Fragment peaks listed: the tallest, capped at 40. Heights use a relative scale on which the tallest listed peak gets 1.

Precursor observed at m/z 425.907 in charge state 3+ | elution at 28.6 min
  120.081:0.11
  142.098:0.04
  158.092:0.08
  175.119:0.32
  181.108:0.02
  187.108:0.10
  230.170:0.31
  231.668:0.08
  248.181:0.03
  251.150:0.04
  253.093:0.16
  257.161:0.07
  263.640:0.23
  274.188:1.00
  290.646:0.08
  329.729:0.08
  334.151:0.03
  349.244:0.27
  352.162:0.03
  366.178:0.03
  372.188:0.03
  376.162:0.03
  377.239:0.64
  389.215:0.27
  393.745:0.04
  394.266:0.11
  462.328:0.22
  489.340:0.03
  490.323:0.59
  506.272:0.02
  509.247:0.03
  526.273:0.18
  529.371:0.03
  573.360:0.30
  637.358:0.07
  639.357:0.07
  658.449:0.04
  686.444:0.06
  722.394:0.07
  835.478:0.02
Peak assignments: {"y1 +R": 175.12, "y2 +V": 274.19, "y3 +D": 389.22, "y4 +H": 526.27, "y4²⁺": 263.64, "y5 +L": 639.36, "b1 +(tmt)-F": 377.24, "b2 +I": 490.32, "b3 +M(ox)": 637.36, "y1-NH3": 158.09, "y2-NH3": 257.16, "y3-NH3": 372.19, "y4-NH3": 509.25, "y6-CH4SO": 722.39, "y7-CH4SO": 835.48, "b3-CH4SO": 573.36, "b4-CH4SO": 686.44, "a1": 349.24, "a2": 462.33, "LH internal": 251.15, "HD internal": 253.09, "HDV internal": 352.16, "LHD internal": 366.18, "imm. F": 120.08, "tag ion": 230.17}
Peptide candidates:
1. (tmt)-FIM(ox)LHDVR: firm, 99%
Mods: a TMT 6/10/11-plex tag on the N-terminus and oxidation on M3; Monoisotopic mass: 1274.7008 Da; Taxon: Rattus norvegicus; Measured neutral mass: 1274.699 Da; Order not shown by the fragments: none

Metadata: Species of origin: Rattus norvegicus. Proteolysis: trypsin. Note that the data were acquired on Orbitrap Fusion with HCD fragmentation.